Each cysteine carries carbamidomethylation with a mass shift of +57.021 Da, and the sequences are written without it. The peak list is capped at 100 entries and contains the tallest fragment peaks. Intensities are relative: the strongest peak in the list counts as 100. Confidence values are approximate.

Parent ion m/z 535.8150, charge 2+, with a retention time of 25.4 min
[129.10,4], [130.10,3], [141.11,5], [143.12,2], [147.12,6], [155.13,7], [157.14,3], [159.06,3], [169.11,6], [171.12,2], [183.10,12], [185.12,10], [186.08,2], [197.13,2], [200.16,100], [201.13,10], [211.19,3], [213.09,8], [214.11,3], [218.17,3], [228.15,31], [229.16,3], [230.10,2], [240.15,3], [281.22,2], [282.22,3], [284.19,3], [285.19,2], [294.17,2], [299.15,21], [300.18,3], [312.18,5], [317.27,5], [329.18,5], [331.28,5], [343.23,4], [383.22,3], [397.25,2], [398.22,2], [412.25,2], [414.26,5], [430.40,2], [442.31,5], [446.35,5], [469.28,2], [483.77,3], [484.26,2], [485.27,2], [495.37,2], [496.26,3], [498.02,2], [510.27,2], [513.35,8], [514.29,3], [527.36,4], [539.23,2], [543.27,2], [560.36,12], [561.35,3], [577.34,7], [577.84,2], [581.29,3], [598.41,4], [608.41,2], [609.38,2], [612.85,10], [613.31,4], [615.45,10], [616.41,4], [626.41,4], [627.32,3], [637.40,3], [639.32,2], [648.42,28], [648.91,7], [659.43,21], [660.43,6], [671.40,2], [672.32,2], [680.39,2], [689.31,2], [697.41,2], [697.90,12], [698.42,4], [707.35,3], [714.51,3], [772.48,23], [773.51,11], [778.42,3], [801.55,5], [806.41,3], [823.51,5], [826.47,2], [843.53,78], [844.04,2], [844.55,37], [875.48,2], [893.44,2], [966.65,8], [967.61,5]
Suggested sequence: NIALVNDIAK
Est. probability: 0.99
Formula: C47H83N13O15
Theoretical neutral mass: 1069.6132 Da
Precursor error: +2.1 ppm
Matched intensity: 48%
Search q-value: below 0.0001
Protein: Exosome complex component Csl4 (csl4, A9A5Y4)
Location: 106-115
Organism: Nitrosopumilus maritimus
Precursor neutral mass: 1069.615 Da
Assigned peaks: 129.10 [y1-H2O], 147.12 [y1], 200.16 [a2], 211.19 [b2-NH3], 218.17 [y2], 228.15 [b2], 281.22 [b3-H2O], 282.22 [b3-NH3], 299.15 [b3], 331.28 [y3], 412.25 [b4], 446.35 [y4], 560.36 [y5], 561.35 [y5 13C], 608.41 [b6-NH3], 659.43 [y6], 660.43 [y6 13C], 772.48 [y7], 773.51 [y7 13C], 843.53 [y8]

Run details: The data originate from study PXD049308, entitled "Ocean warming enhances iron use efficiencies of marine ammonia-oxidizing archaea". The specimen is from Nitrosopumilus maritimus SCM1. Experimental condition: strain: SCM1; material: whole cells; medium: trace metal clean medium with 1 mM ammonia. Protease: trypsin. Source instrument: Orbitrap Fusion. MS2 resolution: low (0.5 m/z tolerance).